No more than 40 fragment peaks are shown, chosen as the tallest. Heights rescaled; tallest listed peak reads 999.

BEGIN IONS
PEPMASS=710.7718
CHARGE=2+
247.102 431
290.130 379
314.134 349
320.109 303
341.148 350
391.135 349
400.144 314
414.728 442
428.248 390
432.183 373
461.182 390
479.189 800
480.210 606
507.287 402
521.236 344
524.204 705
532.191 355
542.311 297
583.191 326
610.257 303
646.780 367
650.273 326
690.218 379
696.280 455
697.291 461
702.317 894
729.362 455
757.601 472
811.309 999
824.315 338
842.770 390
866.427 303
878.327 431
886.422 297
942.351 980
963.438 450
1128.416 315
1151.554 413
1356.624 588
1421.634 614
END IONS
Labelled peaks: y4+ at 480.210; y6+ at 696.280; y7+ at 811.309; y8+ at 942.351; y9+ at 1128.416; b3+ at 479.189; b3-H2O+ at 461.182
Peptide call: EYWMDSEGEM(+15.99)K
Assignment confidence: 0.99
Mods: oxidation on M10
Elemental formula: C60H85N13O23S2
Error: -2.3 ppm
Matched intensity: 25%
Bonds covered: 5 of 10
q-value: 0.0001
Protein's organism: Mus musculus

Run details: In terms of species, the sample is from Mus musculus. The sample: treatment: proximity-dependent biotinylation of Lima1 interactors; extract: anti-biotin antibody enrichment of biotinylated peptides. Protein digestion was performed with trypsin. Spectrometer: timsTOF Pro. Charge deconvolution was applied to those fragments whose charge was readable.